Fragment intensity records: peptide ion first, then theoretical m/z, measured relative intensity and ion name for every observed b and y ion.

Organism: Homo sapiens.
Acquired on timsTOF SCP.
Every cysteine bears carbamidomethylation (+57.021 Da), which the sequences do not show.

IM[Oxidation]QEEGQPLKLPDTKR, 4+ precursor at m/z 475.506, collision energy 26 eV
303.214 / 40% y2, 308.674 / 77% y5^2, 389.185 / 84% b3, 404.262 / 47% y3, 429.264 / 83% y7^2, 485.806 / 88% y8^2, 518.228 / 55% b4, 519.289 / 66% y4
534.332 / 92% y9^2, 616.341 / 100% y5, 626.872 / 51% y11^2, 647.271 / 59% b5, 691.394 / 84% y12^2, 704.292 / 31% b6, 729.425 / 78% y6, 755.915 / 74% y13^2
832.351 / 38% b7, 857.520 / 88% y7, 929.403 / 73% b8, 970.604 / 17% y8, 1042.487 / 47% b9

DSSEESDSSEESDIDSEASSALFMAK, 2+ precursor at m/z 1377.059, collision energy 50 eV
496.259 / 78% y4, 548.183 / 85% b5, 635.216 / 100% b6, 837.274 / 40% b8, 1182.392 / 46% b11

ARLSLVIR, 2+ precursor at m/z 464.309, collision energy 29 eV
288.203 / 36% y2, 341.230 / 32% b3, 387.271 / 38% y3, 428.262 / 36% b4, 500.355 / 60% y4, 541.346 / 54% b5, 587.388 / 98% y5, 640.414 / 93% b6
700.472 / 100% y6, 753.498 / 35% b7